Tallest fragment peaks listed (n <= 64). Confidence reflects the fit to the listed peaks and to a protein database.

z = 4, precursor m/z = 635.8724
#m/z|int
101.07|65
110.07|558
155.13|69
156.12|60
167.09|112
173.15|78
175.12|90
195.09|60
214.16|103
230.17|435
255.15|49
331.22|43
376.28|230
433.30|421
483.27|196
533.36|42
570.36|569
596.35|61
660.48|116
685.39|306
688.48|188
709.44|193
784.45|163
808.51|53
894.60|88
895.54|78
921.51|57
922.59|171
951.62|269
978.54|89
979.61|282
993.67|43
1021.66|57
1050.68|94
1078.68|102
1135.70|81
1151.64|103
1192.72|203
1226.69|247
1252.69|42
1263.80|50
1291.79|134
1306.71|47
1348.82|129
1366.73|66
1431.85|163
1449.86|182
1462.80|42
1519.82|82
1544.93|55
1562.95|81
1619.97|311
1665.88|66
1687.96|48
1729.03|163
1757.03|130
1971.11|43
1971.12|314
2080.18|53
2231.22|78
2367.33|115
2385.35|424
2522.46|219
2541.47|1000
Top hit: [TMT6plex]-TK[TMT6plex]PH[Carbamidomethyl]VNVGTIGHVDHGK[TMT6plex], probability 70%
Precursor neutral mass: 2539.460 Da
What each peak is: 110.07 is H immonium; 167.09 is int. GH-CO; 195.09 is int. GH; 230.17 is intact tag; 331.22 is b1; 376.28 is y1; 433.30 is y2; 570.36 is y3; 660.48 is a2; 685.39 is y4; 688.48 is b2; 784.45 is y5; 921.51 is y6; 951.62 is a4; 978.54 is y7; 979.61 is b4; 1050.68 is a5; 1078.68 is b5; 1192.72 is b6; 1263.80 is a7; 1291.79 is b7; 1348.82 is b8; 1431.85 is b9-H2O; 1449.86 is b9; 1462.80 is y12; 1544.93 is b10-H2O; 1562.95 is b10; 1619.97 is b11; 1729.03 is a12; 1757.03 is b12; 1971.12 is b14

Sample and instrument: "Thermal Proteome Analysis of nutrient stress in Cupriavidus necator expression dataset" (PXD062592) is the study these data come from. Sample: Cupriavidus necator H16. Sample conditions: strain: H16; material: cells. Protease: trypsin. Instrument of acquisition: Q Exactive. Where isotope peaks gave a fragment's charge, it was converted to its singly charged m/z.